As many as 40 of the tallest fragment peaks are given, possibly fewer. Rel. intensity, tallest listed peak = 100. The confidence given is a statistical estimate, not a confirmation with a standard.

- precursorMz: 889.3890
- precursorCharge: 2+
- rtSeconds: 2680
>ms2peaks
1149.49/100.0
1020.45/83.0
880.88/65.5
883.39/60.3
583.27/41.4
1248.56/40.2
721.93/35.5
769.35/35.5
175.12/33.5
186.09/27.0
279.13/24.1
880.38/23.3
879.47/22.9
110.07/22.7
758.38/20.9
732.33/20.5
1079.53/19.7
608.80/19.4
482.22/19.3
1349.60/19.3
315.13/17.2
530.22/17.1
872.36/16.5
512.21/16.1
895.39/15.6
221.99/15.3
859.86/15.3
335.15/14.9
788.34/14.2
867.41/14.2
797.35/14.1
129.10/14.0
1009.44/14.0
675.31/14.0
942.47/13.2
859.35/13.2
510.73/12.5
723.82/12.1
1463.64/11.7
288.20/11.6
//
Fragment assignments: 110.07 = imm. H | 175.12 = y1 | 186.09 = b2 | 315.13 = b3 | 335.15 = y2 | 482.22 = y3 | 510.73 = y7(2+) | 512.21 = b5-18 | 530.22 = b5 | 583.27 = y4 | 675.31 = y10(2+) | 723.82 = y11-17(2+) | 732.33 = y11(2+) | 769.35 = y5 | 788.34 = y12-17(2+) | 880.38 = parent-18(2+) | 880.88 = parent-17(2+) | 883.39 = y6 | 895.39 = b8 | 1009.44 = b9 | 1020.45 = y7 | 1149.49 = y8 | 1248.56 = y9 | 1349.60 = y10 | 1463.64 = y11
Top candidate: ANENTVEHNWTFC[Carbamidomethyl]R
Est. probability: 0.99
Modifications: carbamidomethylation on C13
Error: -0.2 ppm
Intensity explained: 74%
Source protein: BTB/POZ domain-containing protein KCTD6 (KCTD6, Q8NC69)
Position in protein: 217-230
Species: Homo sapiens
Order not fixed by the main ion series: A1-N2

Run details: Sample source (organism): Homo sapiens. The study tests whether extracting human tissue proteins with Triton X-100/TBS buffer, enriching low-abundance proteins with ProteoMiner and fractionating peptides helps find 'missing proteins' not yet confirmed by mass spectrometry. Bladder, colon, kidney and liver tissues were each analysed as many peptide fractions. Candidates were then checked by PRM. The digesting enzyme was trypsin. The data were collected using HCD fragmentation.